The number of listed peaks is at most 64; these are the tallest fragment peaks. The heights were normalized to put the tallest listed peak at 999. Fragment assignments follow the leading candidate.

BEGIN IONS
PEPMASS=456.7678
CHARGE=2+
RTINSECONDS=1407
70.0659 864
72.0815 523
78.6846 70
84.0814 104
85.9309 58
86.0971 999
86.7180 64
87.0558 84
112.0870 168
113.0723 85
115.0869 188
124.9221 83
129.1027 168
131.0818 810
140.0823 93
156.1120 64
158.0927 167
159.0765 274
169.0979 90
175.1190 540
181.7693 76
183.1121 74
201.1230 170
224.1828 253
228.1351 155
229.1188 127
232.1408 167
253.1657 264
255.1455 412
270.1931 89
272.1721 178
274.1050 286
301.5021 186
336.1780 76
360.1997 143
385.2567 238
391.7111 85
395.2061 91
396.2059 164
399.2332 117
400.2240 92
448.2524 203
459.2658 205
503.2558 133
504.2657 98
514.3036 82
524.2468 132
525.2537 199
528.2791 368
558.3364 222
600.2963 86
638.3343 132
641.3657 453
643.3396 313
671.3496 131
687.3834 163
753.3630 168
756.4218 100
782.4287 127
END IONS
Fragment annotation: y1 (175.1190) | y2 (272.1721) | y3 (385.2567) | y4 (514.3036) | y5 (643.3396) | y6 2+ (400.2240) | b2 (270.1931) | b3 (399.2332) | b4 (528.2791) | b5 (641.3657) | y1-NH3 (158.0927) | y2-NH3 (255.1455) | y6-NH3 (782.4287) | y6-NH3 2+ (391.7111) | b2-NH3 (253.1657) | p-NH3 2+ (448.2524) | immonium P (70.0659) | immonium L/I (86.0971) | immonium R-NH3 (112.0870)
Peptide candidates:
* IREELPR - confident, 99%
Chemical formula: C39H69N13O12 | Calculated mass: 911.5189 Da | Matched intensity: 47% | Protein match: Siderophore-interacting protein (OGH68_06785, A0ABY6I2I9) | Protein positions: 73-79 | Measured neutral mass: 911.521 Da | Order not fixed by the main ion series: none

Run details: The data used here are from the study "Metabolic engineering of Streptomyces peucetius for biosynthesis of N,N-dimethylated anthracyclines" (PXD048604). Biological source: Streptomyces peucetius subsp. caesius. The peptides result from digestion with trypsin. The instrument in this experiment was Q Exactive HF; ions were fragmented by HCD.